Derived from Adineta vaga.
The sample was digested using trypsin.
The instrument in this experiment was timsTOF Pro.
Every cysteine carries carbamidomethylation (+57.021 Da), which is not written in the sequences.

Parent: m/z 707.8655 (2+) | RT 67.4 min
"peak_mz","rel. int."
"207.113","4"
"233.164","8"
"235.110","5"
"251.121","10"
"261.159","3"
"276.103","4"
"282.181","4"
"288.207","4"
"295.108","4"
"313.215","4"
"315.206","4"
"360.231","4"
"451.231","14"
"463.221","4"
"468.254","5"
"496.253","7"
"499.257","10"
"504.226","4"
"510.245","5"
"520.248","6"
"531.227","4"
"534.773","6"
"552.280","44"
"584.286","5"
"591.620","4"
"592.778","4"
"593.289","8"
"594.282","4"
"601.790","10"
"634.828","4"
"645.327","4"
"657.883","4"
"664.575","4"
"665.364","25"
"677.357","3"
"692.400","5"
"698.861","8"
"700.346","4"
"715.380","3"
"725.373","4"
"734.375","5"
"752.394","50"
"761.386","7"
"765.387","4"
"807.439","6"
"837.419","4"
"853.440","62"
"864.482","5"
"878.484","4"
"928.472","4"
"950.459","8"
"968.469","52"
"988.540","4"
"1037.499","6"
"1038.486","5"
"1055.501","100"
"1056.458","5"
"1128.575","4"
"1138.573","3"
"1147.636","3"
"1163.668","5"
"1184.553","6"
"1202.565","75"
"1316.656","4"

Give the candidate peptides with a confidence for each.
VLFSDTSLTFER, secure, 99%

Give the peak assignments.
y3 at 451.231, y4 at 552.280, y5 at 665.364, y6 at 752.394, y7 at 853.440, y8 at 968.469, y9 at 1055.501, y10 at 1202.565, y10^2+ at 601.790, b3 at 360.231, y8-18 at 950.459, y9-18 at 1037.499, y9-17 at 1038.486, y10-18 at 1184.553, y10-18^2+ at 592.778, b6-18 at 645.327, prec-18^2+ at 698.861, int. FS-28 at 207.113, int. LF-28 at 233.164, int. FS at 235.110, int. LF at 261.159, int. LFSD at 463.221